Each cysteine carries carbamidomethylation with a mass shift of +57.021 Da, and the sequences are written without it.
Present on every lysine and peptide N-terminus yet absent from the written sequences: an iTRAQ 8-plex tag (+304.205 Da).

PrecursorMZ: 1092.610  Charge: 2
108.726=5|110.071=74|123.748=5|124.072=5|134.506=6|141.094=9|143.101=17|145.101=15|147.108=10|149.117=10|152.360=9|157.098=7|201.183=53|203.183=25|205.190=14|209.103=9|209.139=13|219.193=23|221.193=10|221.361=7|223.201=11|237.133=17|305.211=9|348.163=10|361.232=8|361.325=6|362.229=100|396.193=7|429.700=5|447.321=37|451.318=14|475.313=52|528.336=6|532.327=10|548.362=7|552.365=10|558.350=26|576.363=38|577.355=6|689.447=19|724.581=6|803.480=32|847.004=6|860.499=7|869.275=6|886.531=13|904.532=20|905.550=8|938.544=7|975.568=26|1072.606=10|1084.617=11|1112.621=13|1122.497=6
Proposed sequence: GITINTAHVEYETK (0.99)
Molecular formula: C83[13C]14H158N24[15N]2O30
Theoretical neutral mass: 2183.2048 Da
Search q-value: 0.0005
Organism: Phaeodactylum tricornutum
Measured neutral mass: 2183.205 Da
Order taken from the database: V9-E12
Annotation: [(362.23, "b1"), (110.07, "imm(H)"), (475.31, "b2"), (576.36, "b3"), (447.32, "a2"), (803.48, "b5"), (975.57, "b7"), (558.35, "b3-H2O"), (904.53, "b6"), (689.45, "b4"), (237.13, "internal-HV"), (451.32, "y1"), (209.14, "internal-HV-CO"), (1112.62, "b8"), (886.53, "b6-H2O"), (552.37, "y2"), (209.10, "internal-AH"), (305.21, "tag ion"), (548.36, "a3")]

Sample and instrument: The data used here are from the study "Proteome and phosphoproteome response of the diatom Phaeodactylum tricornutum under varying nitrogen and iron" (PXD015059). This one is from Phaeodactylum tricornutum. Enzyme used for proteolysis: trypsin. Acquisition was done on LTQ Orbitrap Velos.